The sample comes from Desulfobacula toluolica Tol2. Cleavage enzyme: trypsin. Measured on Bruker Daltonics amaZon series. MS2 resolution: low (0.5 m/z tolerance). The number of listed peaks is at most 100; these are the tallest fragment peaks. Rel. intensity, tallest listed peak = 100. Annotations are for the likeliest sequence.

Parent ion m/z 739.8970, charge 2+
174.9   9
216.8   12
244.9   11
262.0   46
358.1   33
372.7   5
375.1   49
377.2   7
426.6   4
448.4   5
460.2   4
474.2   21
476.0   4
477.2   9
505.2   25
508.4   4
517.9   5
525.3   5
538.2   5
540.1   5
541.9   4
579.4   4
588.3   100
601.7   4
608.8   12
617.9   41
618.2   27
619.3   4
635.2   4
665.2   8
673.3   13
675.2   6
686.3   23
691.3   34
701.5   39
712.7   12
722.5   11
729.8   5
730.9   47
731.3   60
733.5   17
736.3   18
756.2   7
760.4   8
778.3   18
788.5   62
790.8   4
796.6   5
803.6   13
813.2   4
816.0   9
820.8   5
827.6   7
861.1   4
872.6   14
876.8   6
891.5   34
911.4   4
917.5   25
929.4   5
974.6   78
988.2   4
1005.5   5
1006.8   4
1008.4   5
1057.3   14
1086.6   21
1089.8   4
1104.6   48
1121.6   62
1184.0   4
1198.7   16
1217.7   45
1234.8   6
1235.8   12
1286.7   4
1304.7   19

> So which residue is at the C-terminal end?
R, arginine.

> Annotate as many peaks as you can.
y_1 174.9 | y_2 262.0 | y_3 375.1 | y_4 474.2 | y_5 588.3 | y_6 701.5 | y_7 788.5 | y_8 917.5 | y_9 974.6 | y_10 1121.6 | y_11 1234.8 | y_11++ 617.9 | b_3 358.1 | b_4 505.2 | b_6 691.3 | b_7 778.3 | b_8 891.5 | b_9 1005.5 | b_10 1104.6 | b_11 1217.7 | b_12 1304.7 | y_11-H2O++ 608.8 | b_6-H2O 673.3 | b_7-H2O 760.4 | b_10-H2O 1086.6 | b_12-H2O 1286.7 | a_4 477.2 | precursor-H2O++ 730.9

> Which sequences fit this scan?
#1 MILFGESLNVISR | very high